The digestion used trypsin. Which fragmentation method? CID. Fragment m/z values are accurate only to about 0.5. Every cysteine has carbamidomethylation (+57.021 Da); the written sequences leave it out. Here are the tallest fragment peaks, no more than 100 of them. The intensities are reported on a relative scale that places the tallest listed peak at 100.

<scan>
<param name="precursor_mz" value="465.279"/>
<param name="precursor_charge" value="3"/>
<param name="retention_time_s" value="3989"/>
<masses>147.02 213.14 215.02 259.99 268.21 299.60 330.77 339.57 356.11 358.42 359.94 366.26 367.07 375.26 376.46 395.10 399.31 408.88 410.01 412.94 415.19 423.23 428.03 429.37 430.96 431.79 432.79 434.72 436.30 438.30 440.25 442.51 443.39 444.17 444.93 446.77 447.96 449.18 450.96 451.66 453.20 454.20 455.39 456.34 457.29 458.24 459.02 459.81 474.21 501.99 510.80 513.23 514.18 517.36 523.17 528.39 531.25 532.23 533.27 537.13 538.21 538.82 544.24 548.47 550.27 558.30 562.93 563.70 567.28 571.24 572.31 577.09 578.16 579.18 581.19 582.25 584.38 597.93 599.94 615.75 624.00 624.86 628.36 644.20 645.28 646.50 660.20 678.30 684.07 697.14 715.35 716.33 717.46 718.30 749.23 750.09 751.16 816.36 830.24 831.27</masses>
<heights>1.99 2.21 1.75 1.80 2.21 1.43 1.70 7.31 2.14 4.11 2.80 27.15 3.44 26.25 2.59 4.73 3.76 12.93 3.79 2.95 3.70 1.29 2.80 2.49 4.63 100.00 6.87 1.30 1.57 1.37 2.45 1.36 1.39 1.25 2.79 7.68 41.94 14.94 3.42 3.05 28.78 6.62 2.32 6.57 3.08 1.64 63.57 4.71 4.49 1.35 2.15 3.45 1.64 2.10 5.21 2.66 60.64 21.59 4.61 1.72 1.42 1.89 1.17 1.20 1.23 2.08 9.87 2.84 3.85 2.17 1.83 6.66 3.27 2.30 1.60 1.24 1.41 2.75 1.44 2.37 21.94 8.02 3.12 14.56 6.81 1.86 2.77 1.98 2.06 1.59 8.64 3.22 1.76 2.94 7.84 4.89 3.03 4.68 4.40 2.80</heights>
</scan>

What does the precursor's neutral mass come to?
(m/z − 1.00728) × 3 = 1392.815 Da.

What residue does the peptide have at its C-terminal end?
Lysine (K)

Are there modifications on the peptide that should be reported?
The answer is no.

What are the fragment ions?
447.96 -> y4 | 749.23 -> y7 | 375.26 -> y7 2+ | 624.00 -> b12 2+ | 366.26 -> y7-H2O 2+ or y10 3+ | 459.02 -> precursor-H2O 3+ | 750.09 -> y7 isotope

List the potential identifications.
LKGAFKAVMTSIK
Confidence in the match: near certain, 98%

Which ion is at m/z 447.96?
The peak at m/z 447.96 belongs to y4, i.e. the last 4 residues (TSIK), charge 1+.